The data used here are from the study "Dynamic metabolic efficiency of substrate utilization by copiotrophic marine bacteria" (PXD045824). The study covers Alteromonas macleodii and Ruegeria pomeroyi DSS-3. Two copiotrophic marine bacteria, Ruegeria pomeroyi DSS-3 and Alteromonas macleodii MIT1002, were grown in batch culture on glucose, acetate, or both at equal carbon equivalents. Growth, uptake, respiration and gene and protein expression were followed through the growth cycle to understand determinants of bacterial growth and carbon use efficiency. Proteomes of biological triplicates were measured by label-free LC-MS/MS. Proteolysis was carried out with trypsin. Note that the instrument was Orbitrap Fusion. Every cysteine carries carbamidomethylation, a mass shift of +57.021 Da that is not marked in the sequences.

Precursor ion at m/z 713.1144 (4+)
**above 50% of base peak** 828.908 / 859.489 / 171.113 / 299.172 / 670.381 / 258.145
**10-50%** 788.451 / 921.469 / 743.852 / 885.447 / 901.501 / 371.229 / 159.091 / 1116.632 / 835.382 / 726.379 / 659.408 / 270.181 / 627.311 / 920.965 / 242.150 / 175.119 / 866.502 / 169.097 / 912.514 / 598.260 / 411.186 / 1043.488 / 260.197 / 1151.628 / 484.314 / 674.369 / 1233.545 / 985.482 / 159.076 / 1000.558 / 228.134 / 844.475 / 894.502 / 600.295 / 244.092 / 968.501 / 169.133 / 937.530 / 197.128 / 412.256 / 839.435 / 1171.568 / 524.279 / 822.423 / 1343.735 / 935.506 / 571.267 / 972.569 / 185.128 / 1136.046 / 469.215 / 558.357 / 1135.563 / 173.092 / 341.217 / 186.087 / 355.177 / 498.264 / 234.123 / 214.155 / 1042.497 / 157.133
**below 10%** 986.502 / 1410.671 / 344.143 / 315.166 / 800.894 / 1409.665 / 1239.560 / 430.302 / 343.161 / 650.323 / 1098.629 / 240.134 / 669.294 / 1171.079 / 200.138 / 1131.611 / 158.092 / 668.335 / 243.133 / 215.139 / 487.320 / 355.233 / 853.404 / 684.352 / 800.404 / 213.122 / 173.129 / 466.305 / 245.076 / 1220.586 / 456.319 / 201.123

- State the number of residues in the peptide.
  The peptide is 24 residues long.

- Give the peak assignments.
  175.119 (y1); 835.382 (y6); 1233.545 (y9); 743.852 (y11^2); 800.404 (y12^2); 828.908 (y13^2); 885.447 (y14^2); 920.965 (y15^2); 985.482 (y16^2); 1042.497 (y17^2); 1135.563 (y18^2); 1171.079 (y19^2); 171.113 (b2); 299.172 (b3); 412.256 (b4); 158.092 (y1-17); 242.150 (int ALG); 355.177 (int PAW); 355.233 (int ALGL); 469.215 (int PAWN); 598.260 (int PAWNE); 669.294 (int PAWNEA); 159.091 (imm W); 921.469 (y15^2 isotope)

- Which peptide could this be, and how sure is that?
  1. AVQLPAWNEALGLPRPWDQQWSMR - 99%
Another precursor seems to contribute: AVVAGEYDHLPEGAFYMVGGIDEVIAK [z=4] - 270.181 (b3); 341.217 (b4); 430.302 (y4); 674.369 (y6); 844.475 (y8); 901.501 (y9); 1131.611 (y11); 1409.665 (b14)